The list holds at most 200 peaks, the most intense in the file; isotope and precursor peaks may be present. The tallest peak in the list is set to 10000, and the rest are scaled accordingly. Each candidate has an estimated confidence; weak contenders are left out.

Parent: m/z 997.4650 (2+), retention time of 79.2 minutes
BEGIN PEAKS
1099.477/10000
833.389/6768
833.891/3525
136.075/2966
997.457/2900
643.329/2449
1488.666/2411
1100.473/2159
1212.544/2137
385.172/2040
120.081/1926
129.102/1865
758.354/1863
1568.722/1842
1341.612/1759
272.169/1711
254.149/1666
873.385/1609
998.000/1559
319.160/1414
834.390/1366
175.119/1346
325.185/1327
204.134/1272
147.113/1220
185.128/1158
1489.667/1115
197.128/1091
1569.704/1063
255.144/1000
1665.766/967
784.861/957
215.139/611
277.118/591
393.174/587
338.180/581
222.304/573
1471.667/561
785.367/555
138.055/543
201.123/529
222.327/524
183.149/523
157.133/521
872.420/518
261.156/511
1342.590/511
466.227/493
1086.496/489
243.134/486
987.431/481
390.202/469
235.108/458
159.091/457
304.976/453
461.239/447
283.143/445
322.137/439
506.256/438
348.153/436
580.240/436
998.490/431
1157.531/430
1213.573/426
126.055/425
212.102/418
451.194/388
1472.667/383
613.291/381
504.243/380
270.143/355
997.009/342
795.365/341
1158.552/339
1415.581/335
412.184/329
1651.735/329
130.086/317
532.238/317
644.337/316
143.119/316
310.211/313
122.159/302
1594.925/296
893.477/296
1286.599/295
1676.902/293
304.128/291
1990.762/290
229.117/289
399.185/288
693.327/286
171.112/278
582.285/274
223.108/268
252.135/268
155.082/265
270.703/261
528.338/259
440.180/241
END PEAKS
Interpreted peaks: imm. F at 120.081 | imm. Y at 136.075 | a2+ at 157.133 | imm. W at 159.091 | y1+ at 175.119 | b2+ at 185.128 | int LS at 201.123 | int EL-CO at 215.139 | int AY at 235.108 | int EL at 243.134 | b3-H2O+ at 254.149 | y2-NH3+ at 255.144 | y2+ at 272.169 | int FE at 277.118 | int SAY-H2O at 304.128 | int SAY at 322.137 | b4-H2O+ at 325.185 | int FEL at 390.202 | int YFE at 440.180 | b5+ at 506.256 | y5+ at 643.329 | y5+ M+1 at 644.337 | y6+ at 758.354 | y7+ at 873.385 | y9+ at 1099.477 | y9+ M+1 at 1100.473 | y10+ at 1212.544 | y11+ at 1341.612 | y12-NH3+ at 1471.667 | y12-NH3+ M+1 at 1472.667 | y12+ at 1488.666 | y12+ M+1 at 1489.667 | y13+ at 1651.735
Hits:
* ALSAYFELPEN[Deamidated]DQGWPR (confidence 0.99)
Modifications: deamidation on N11; Precursor mass error: -3.2 ppm; From protein: Tyrosyl-DNA phosphodiesterase 2 (Tdp2, Q9JJX7); Residues the ladder does not order: A1-L2, S3-A4, P9-E10, Q13-W15

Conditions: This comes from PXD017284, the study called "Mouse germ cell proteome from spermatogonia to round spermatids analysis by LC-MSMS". Origin (species): Mus musculus. Sample conditions: material: male germ cells; fraction: fraction 2. Digestion of the proteins employed trypsin. Spectra were acquired by HCD fragmentation; the instrument was Q Exactive HF.